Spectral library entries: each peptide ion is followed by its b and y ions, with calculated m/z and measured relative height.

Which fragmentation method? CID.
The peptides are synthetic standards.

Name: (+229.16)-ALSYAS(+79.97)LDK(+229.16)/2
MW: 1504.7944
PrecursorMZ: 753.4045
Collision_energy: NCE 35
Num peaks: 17
301.207 13 b1
376.276 100 y1
386.196 2 y4(2+)
414.291 22 b2
491.303 16 y2
501.323 15 b3
603.304 4 y8(2+)
604.387 31 y3
664.387 17 b4
735.424 38 b5
771.385 6 y4
842.422 2 y5
1005.486 6 y6
1015.506 3 b7
1092.518 12 y7
1130.533 51 b8
1205.602 4 y8

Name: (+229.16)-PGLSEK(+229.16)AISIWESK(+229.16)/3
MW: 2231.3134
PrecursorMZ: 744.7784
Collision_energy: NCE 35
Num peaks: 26
376.276 30 y1
384.244 9 b2
463.308 52 y2
489.777 9 y6(2+)
497.328 9 b3
535.834 30 b6(2+)
571.353 52 b7(2+)
584.361 13 b4
592.350 35 y3
627.895 100 b8(2+)
671.411 78 b9(2+)
713.403 61 b5
727.953 65 b10(2+)
760.466 26 y9(2+)
778.430 74 y4
820.992 17 b11(2+)
824.987 9 y10(2+)
868.503 13 y11(2+)
885.514 61 b12(2+)
891.514 17 y5
925.045 9 y12(2+)
929.030 17 b13(2+)
953.556 17 y13(2+)
978.546 52 y6
1091.630 13 y7
1162.667 9 y8

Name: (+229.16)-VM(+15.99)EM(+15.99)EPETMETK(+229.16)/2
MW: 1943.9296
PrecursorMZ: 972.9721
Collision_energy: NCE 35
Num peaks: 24
329.239 42 b1
376.276 71 y1
476.274 21 b2
477.323 79 y2
484.252 4 y6(2+)
532.778 21 y7(2+)
605.317 33 b3
606.366 17 y3
670.817 8 y9(2+)
735.339 12 y10(2+)
737.406 25 y4
752.352 8 b4
838.454 96 y5
881.395 50 b5
1064.550 100 y7
1107.490 12 b7
1193.592 29 y8
1208.538 4 b8
1339.578 12 b9
1340.628 29 y9
1468.621 29 b10
1469.670 12 y10
1569.668 42 b11
1616.706 25 y11

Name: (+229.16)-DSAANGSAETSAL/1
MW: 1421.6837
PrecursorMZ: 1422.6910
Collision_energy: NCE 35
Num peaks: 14
432.229 5 b2
503.266 16 b3
574.303 21 b4
591.298 4 y6
688.346 41 b5
745.368 18 b6
832.400 38 b7
849.395 4 y9
903.437 50 b8
1032.479 100 b9
1078.501 4 y12
1133.527 56 b10
1220.559 54 b11
1291.596 69 b12

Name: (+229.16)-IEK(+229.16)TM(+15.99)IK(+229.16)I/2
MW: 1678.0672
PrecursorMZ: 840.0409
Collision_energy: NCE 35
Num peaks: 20
343.254 12 b1
375.243 1 y4(2+)
425.767 1 y5(2+)
465.805 3 b4(2+)
472.297 21 b2
489.360 33 y2
539.323 5 b5(2+)
595.865 11 b6(2+)
602.444 14 y3
604.396 43 y6(2+)
668.917 12 y7(2+)
749.479 12 y4
774.494 100 b7(2+)
829.555 11 b3
850.527 5 y5
930.602 9 b4
1077.638 5 b5
1190.722 14 b6
1207.785 16 y6
1336.827 17 y7

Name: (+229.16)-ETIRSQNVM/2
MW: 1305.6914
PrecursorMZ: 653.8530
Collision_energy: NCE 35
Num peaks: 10
359.213 8 b1
408.742 8 b5(2+)
460.260 8 b2
472.772 8 b6(2+)
529.793 69 b7(2+)
573.345 15 b3
578.260 15 y5
579.327 100 b8(2+)
816.478 8 b5
948.493 23 y8

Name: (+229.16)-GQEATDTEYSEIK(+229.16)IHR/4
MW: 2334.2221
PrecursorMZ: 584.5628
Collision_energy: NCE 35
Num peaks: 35
175.119 1 y1
213.135 1 y3(2+)
287.192 2 b1
299.206 1 y5(3+)
312.178 4 y2
371.231 3 y7(3+)
391.764 6 y4(2+)
415.250 8 b2
425.262 3 y3
425.585 10 y8(3+)
448.306 17 y5(2+)
468.600 2 y9(3+)
502.282 22 y10(3+)
512.827 18 y6(2+)
540.625 14 y11(3+)
544.293 32 b3
556.343 49 y7(2+)
574.307 10 y12(3+)
597.986 5 y13(3+)
615.330 28 b4
637.875 100 y8(2+)
641.000 2 y14(3+)
683.687 1 y15(3+)
702.396 46 y9(2+)
716.378 14 b5
721.044 8 b15(3+)
752.920 44 y10(2+)
782.520 1 y4
810.433 40 y11(2+)
831.405 11 b6
860.957 34 y12(2+)
896.476 3 y13(2+)
932.452 3 b7
1012.533 2 b14(2+)
1061.495 6 b8

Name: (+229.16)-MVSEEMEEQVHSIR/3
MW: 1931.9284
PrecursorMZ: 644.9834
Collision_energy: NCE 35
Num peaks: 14
375.235 50 y3
460.279 17 b2
512.294 100 y4
564.777 50 y9(2+)
629.298 83 y10(2+)
676.354 33 b4
739.421 33 y6
779.858 67 b11(2+)
805.396 100 b5
823.374 17 b12(2+)
868.464 33 y7
936.437 50 b6
997.506 17 y8
1065.479 33 b7

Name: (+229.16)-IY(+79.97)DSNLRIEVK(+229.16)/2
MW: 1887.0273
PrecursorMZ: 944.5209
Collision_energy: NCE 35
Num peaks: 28
343.254 11 b1
376.276 52 y1
437.290 1 y5(2+)
475.344 25 y2
493.832 2 y6(2+)
550.853 1 y7(2+)
586.284 21 b2
594.369 12 y8(2+)
604.387 15 y3
642.831 3 b8(2+)
701.311 91 b3
707.352 5 b9(2+)
717.471 24 y4
756.887 6 b10(2+)
773.397 7 y10(2+)
788.343 8 b4
873.572 57 y5
902.386 24 b5
986.656 7 y6
1015.470 6 b6
1100.699 8 y7
1171.571 19 b7
1187.731 100 y8
1284.655 13 b8
1302.758 7 y9
1413.698 22 b9
1512.766 30 b10
1545.788 1 y10